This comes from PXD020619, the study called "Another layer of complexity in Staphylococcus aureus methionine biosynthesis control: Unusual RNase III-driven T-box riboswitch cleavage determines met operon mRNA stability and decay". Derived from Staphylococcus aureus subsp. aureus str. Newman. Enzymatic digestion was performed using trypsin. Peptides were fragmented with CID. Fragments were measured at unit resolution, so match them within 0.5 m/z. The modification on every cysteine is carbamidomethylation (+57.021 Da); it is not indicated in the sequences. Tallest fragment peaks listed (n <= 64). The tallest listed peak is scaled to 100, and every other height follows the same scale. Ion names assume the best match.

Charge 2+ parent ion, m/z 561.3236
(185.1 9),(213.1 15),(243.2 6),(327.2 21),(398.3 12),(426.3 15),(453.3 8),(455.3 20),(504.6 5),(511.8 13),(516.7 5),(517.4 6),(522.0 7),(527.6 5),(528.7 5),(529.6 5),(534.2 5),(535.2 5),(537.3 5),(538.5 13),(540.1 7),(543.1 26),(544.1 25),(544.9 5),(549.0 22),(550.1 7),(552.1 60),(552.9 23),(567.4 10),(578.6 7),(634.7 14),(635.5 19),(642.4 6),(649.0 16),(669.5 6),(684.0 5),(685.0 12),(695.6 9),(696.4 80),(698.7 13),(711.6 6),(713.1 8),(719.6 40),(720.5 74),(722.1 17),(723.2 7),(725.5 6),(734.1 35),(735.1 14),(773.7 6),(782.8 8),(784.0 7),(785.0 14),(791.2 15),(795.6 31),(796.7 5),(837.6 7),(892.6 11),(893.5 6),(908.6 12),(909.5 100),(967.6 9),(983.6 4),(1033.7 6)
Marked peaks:
m/z 185.1: a2
m/z 213.1: b2
m/z 327.2: b3
m/z 398.3: a4 or y7^2
m/z 426.3: b4
m/z 453.3: y4
m/z 455.3: y8^2
m/z 511.8: y9^2
m/z 537.3: b5-H2O
m/z 552.1: precursor-H2O^2
m/z 567.4: y5
m/z 669.5: b6
m/z 696.4: y6
m/z 795.6: y7
m/z 796.7: y7 M+1
m/z 837.6: b8-NH3
m/z 892.6: y8-NH3
m/z 893.5: y8-NH3 M+1
m/z 909.5: y8
m/z 967.6: b9
Candidate: VLNVENGQLK(+8) [99%]
Modified residues: a heavy SILAC label on K10
Backbone bonds with an ion: 7 of 9
From protein: Sucrose-6-phosphate hydrolase (scrB, A0A0H3K9M9)
Order not fixed by the main ion series: G7-L9